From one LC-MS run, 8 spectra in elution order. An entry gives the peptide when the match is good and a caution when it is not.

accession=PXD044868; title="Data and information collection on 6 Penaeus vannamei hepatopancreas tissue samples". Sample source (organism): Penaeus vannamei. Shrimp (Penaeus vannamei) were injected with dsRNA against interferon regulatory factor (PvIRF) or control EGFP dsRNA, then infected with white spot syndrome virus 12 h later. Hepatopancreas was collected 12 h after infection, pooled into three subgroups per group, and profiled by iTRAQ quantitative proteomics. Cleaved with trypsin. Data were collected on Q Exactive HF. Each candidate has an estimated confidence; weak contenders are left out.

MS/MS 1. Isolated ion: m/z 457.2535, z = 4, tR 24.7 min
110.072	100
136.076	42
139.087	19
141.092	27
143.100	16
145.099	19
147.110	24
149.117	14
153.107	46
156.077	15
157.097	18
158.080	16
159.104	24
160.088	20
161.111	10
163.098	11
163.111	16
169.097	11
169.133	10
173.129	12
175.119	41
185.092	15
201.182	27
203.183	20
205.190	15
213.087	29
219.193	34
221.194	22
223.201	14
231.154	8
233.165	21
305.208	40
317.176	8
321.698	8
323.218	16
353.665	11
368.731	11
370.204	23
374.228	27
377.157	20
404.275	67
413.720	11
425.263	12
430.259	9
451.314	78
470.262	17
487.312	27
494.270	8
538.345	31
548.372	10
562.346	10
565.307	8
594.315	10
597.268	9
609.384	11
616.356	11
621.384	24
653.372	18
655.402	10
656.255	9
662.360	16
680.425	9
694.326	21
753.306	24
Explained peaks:
175.119: y1
425.263: y3
621.384: y5
370.204: b3++
413.720: b4++
470.262: b5++
594.315: b7-H2O++
110.072: H immonium
136.076: Y immonium
Proposed sequence: [iTRAQ8plex]-RYN[Deamidated]SLHEPVHIR - very weak

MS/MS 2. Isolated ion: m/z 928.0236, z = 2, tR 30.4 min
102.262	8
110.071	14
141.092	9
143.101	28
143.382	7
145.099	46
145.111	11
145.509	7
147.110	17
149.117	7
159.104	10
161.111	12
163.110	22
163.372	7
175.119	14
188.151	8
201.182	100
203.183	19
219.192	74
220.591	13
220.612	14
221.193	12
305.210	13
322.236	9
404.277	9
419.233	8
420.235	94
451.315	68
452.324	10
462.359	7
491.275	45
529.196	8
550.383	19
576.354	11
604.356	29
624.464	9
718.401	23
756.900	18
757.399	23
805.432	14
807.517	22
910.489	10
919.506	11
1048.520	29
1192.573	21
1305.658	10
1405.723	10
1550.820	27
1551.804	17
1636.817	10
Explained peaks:
451.315: y1
550.383: y2
807.517: y5
420.235: b1
491.275: b2
604.356: b3
718.401: b4
805.432: b5
1048.520: b7
1192.573: b9
1305.658: b10
919.506: prec-NH3++
305.210: cleaved tag
Proposed sequence: [iTRAQ8plex]-DALNSQN[Deamidated]GSIVK[iTRAQ8plex] - very strong
Molecular formula: C65[13C]14H135N21[15N]2O27
Explained intensity: 38%

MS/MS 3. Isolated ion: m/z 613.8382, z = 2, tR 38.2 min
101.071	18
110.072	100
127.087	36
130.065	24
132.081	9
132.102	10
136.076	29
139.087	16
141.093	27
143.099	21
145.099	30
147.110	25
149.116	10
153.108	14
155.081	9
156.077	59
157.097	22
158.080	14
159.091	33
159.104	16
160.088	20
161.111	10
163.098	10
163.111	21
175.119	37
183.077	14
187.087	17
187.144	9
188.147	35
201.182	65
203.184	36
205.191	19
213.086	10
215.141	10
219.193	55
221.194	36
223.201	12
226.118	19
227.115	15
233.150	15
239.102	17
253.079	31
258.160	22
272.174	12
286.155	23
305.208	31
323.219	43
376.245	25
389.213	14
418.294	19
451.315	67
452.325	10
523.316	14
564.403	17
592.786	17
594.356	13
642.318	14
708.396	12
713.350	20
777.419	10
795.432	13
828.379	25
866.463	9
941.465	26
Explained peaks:
132.102: y1
233.150: y2
376.245: b1
523.316: b2
594.356: b3
708.396: b4
795.432: b5
866.463: b6
215.141: y2-H2O
777.419: b5-H2O
101.071: Q immonium
Proposed sequence: [iTRAQ8plex]-AFANSAQTL - strong
Molecular formula: C47[13C]7H87N14[15N]O17
Explained intensity: 10%
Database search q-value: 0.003

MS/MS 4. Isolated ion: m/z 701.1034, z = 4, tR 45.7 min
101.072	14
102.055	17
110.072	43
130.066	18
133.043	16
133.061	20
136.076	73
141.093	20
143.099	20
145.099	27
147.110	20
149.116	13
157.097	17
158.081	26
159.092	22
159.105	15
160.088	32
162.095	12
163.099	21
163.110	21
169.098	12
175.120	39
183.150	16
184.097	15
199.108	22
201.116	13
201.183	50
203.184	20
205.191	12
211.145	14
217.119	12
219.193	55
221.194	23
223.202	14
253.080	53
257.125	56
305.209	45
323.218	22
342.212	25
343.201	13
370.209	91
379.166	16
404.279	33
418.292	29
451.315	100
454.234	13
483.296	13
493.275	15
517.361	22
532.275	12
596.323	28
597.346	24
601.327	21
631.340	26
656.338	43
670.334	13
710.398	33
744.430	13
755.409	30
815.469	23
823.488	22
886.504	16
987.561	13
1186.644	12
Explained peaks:
175.120: y1
532.275: y4
631.340: y5
744.430: y6
815.469: y7
886.504: y8
987.561: y9
1186.644: y11
493.275: b2
656.338: b3
755.409: b4
101.072: Q immonium
102.055: E immonium
133.043: C(cam) immonium
136.076: Y immonium
Proposed sequence: [iTRAQ8plex]-GMYVC[Carbamidomethyl]TAENAGGVAQTAAIVEVER picked at isotope +1 - strong
Molecular formula: C111[13C]7H194N33[15N]O40S2
Explained intensity: 22%
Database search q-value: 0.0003

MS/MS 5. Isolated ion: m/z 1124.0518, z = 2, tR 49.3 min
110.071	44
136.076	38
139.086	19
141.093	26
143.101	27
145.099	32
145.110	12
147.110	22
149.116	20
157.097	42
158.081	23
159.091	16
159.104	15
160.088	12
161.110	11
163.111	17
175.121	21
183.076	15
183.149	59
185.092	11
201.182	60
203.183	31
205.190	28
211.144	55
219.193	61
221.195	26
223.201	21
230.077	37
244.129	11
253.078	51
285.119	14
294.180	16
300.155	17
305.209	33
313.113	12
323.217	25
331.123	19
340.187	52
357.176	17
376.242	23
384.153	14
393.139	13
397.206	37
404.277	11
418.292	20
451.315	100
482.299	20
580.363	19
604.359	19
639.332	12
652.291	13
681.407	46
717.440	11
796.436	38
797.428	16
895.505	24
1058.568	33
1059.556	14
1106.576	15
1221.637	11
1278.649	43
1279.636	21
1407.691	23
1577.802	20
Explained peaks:
451.315: y1
580.363: y2
681.407: y3
796.436: y4
895.505: y5
1058.568: y6
1221.637: y7
1278.649: y8
1407.691: y9
1577.802: y11
230.077: b2
331.123: b3
313.113: b3-H2O
652.291: b6-H2O
300.155: int. LEG
340.187: int. PLE
357.176: int. GLEG
384.153: int. GYY
397.206: int. PLEG
639.332: int. PLEGLE
136.076: Y immonium
Proposed sequence: DNTPLEGLEGYYVDTEK[iTRAQ8plex] - very strong
Molecular formula: C92[13C]7H151N22[15N]O36
Explained intensity: 37%
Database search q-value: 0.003

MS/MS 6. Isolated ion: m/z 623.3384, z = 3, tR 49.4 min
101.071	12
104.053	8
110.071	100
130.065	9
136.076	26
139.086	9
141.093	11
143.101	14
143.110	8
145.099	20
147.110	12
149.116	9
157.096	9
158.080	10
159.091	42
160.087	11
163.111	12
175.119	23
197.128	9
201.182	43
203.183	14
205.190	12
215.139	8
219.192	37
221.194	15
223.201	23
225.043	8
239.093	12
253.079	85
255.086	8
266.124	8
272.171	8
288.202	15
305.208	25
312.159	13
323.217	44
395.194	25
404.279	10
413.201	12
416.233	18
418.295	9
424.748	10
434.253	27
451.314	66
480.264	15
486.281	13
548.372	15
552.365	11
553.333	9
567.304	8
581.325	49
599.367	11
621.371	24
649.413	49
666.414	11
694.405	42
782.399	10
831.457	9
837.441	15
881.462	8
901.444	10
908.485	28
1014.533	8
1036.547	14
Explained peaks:
175.119: y1
621.371: y5
837.441: y7
908.485: y8
1036.547: y9
434.253: b1
581.325: b2
694.405: b3
831.457: b4
416.233: b4++
480.264: b5++
553.333: a2
666.414: a3
101.071: Q immonium
110.071: H immonium
136.076: Y immonium
Proposed sequence: [iTRAQ8plex]-EFIHQATDLIYGR picked at isotope +1 - very strong
Molecular formula: C78[13C]7H131N22[15N]O24
Explained intensity: 33%
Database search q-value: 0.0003

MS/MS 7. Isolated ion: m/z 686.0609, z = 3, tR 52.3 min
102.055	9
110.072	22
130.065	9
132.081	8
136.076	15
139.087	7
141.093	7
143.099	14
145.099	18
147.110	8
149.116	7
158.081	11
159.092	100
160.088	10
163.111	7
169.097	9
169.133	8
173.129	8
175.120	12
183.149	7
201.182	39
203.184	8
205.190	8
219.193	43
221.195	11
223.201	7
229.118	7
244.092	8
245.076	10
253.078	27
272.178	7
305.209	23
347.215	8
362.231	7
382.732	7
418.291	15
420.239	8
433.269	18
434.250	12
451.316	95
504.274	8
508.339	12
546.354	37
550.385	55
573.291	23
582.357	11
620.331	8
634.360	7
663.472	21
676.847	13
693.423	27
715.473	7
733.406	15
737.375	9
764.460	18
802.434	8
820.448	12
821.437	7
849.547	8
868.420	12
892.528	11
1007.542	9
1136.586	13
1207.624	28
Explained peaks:
451.316: y1
550.385: y2
663.472: y3
849.547: y4
504.274: y10+++
362.231: b1
433.269: b2
546.354: b3
693.423: b4
764.460: b5
1007.542: b7
1136.586: b8
1207.624: b9
244.092: int. QD
245.076: int. DE
102.055: E immonium
159.092: W immonium
Proposed sequence: [iTRAQ8plex]-GAIFAQDEAWLVK[iTRAQ8plex] - very strong
Molecular formula: C82[13C]14H150N22[15N]2O25
Explained intensity: 45%
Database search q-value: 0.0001

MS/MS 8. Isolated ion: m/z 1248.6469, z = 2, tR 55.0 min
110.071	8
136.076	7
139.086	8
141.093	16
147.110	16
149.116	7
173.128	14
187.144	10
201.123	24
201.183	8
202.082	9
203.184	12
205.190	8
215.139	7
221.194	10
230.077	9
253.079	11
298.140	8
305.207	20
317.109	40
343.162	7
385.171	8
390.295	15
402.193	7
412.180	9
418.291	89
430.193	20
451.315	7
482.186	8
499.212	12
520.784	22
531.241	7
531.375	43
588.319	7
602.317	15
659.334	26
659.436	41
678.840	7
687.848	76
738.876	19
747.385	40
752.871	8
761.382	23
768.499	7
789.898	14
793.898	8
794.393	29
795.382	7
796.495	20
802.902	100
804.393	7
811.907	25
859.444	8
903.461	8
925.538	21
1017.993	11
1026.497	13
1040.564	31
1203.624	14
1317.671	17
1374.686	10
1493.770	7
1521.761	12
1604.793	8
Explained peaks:
418.291: b1
531.375: b2
659.436: b3
796.495: b4
925.538: b5
1040.564: b6
1203.624: b7
1317.671: b8
1374.686: b9
687.848: b9++
1521.761: b10
761.382: b10++
811.907: b11++
1026.497: b15++
678.840: b9-H2O++
752.871: b10-NH3++
1604.793: b11-H2O
802.902: b11-H2O++
859.444: b12-H2O++
1017.993: b15-NH3++
768.499: a4
1493.770: a10
173.128: int. IS-CO
187.144: int. TI-CO
201.123: int. IS
202.082: int. SN
215.139: int. TI
230.077: int. ND
317.109: int. SND
343.162: int. NDI
430.193: int. ISND
110.071: H immonium
136.076: Y immonium
Proposed sequence: [iTRAQ8plex]-IIQHEDYNGFTISNDISLL - weak / [iTRAQ8plex]-IIQHEDYNGFTLSNDISLL - weak
I/L variants: identical fragment masses.